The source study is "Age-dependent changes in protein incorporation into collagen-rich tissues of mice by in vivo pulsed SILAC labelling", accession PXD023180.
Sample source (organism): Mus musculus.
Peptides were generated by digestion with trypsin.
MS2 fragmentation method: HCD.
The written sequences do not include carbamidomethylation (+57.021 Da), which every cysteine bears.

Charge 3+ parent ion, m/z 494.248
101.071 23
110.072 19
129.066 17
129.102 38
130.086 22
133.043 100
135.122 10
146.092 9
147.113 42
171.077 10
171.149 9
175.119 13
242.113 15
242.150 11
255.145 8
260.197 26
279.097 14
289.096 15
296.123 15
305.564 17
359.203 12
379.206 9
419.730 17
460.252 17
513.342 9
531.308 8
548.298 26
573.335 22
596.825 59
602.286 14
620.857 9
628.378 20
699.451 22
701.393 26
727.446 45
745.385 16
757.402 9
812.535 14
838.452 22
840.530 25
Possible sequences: {"GACPSGLHQLTSPR": "very strong, 99%"}
Molecular formula: C61H101N21O20S
Calculated mass: 1479.7252 Da
Intensity explained: 50%
Cleavages seen: 9 of 13
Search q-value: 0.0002
Protein's organism: Mus musculus
Fragment ions: 101.071 = a2; 110.072 = H immonium; 129.066 = b2; 133.043 = C(cam) immonium; 175.119 = y1; 242.113 = int PSG; 255.145 = y2-NH3; 289.096 = b3; 359.203 = y3; 379.206 = int LHQ; 419.730 = y7 2+; 460.252 = y4; 548.298 = y10 2+; 573.335 = y5; 596.825 = y11 2+; 701.393 = y6; 838.452 = y7